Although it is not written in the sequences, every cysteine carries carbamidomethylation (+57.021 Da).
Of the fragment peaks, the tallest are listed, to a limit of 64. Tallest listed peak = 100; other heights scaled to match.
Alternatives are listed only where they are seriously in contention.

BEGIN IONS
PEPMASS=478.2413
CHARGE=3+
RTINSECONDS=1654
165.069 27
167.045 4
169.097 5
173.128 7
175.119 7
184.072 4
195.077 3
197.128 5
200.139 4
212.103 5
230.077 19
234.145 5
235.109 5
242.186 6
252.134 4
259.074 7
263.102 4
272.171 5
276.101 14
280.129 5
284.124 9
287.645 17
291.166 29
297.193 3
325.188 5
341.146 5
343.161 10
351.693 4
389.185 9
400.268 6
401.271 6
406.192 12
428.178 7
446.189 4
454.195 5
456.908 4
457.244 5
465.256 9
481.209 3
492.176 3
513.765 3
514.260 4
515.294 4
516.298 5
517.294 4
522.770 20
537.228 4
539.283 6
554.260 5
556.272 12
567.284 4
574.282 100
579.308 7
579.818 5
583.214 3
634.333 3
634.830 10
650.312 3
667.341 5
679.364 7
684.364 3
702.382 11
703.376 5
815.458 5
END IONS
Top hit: M[Oxidation]QLN[Deamidated]NLKPADGSK, probability 90%; or M[Oxidation]QLNN[Deamidated]LKPADGSK, probability 10%
Mods: oxidation on M1 and deamidation on N4; Formula: C59H101N17O22S; Monoisotopic mass: 1431.7028 Da; Backbone bonds with an ion: 9 of 12; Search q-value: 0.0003; Species: Cupriavidus metallidurans; Precursor neutral mass: 1431.702 Da
Labelled peaks for the first candidate:
169.10 → internal PA
212.10 → b2-64
230.08 → internal N[Deamidated]N
234.15 → y2
242.19 → internal LK
259.07 → b2-17
276.10 → b2
284.12 → internal PAD
287.65 → y6^2+
291.17 → y3
297.19 → internal KPA
325.19 → b3-64
341.15 → internal PADG
343.16 → internal LN[Deamidated]N
351.69 → y7^2+
389.19 → b3
406.19 → y4
428.18 → internal PADGS
456.91 → precursor-64^3+
457.24 → precursor-64^3+ M+1
465.26 → y9^2+
513.77 → y10-18^2+
514.26 → b9^2+
522.77 → y10^2+
554.26 → b5-64
556.27 → y6-18
574.28 → y6
579.31 → y11^2+
634.33 → y12-18^2+
634.83 → y12-17^2+
667.34 → b6-64
684.36 → y7-18
702.38 → y7
815.46 → y8

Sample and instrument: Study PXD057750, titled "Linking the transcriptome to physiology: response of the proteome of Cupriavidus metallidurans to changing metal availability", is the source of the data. The sample comes from Cupriavidus metallidurans CH34. Sample conditions: medium: Tris-buffered mineral salt medium with sodium gluconate. The digest was prepared with trypsin. Spectra were recorded on Orbitrap Exploris 480 using HCD fragmentation.